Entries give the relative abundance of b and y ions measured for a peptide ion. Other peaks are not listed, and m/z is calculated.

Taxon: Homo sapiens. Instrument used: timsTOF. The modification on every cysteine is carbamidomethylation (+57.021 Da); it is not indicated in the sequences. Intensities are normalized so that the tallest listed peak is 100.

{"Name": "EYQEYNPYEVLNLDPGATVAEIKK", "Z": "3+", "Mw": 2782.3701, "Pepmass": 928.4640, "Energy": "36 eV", "productMz": [1117.589, 930.509, 507.303, 550.214, 678.380, 621.359, 564.817, 979.036, 388.292, 784.456, 1355.753, 517.334, 1036.057, 916.546, 588.372, 1246.139, 1468.837, 788.488, 293.113, 713.278, 421.172, 1087.437, 1327.671, 1315.548, 1182.110, 1013.599, 859.525, 275.208, 1241.710, 827.321, 734.922, 1128.626], "height": [100, 70, 63, 60, 54, 51, 50, 45, 41, 40, 39, 37, 37, 35, 34, 34, 32, 30, 29, 29, 28, 25, 24, 23, 22, 21, 17, 17, 16, 13, 12, 11], "label": ["y20++", "y17++", "y10++", "b4", "y13++", "y12++", "y11++", "y18++", "y3", "y15++", "y13", "y4", "y19++", "y9", "y5", "y22++", "y14", "y7", "b2", "b5", "b3", "b8", "y23++", "b10", "y21++", "y10", "y8", "y2", "y12", "b6", "y14++", "y11"]}

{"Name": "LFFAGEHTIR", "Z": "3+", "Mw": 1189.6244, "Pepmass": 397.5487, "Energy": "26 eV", "productMz": [783.411, 392.209, 288.203, 712.374, 465.743, 655.352, 356.690, 328.180, 930.479, 263.658, 526.310, 389.251, 665.329], "height": [100, 78, 55, 52, 50, 49, 48, 47, 39, 35, 34, 22, 16], "label": ["y7", "y7++", "y2", "y6", "y8++", "y5", "y6++", "y5++", "y8", "y4++", "y4", "y3", "b6"]}

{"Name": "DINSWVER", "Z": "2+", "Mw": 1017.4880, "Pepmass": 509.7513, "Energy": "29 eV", "productMz": [790.384, 676.341, 589.309, 430.193, 403.230, 304.162, 715.341, 229.118, 343.161], "height": [100, 50, 42, 26, 24, 17, 12, 10, 8], "label": ["y6", "y5", "y4", "b4", "y3", "y2", "b6", "b2", "b3"]}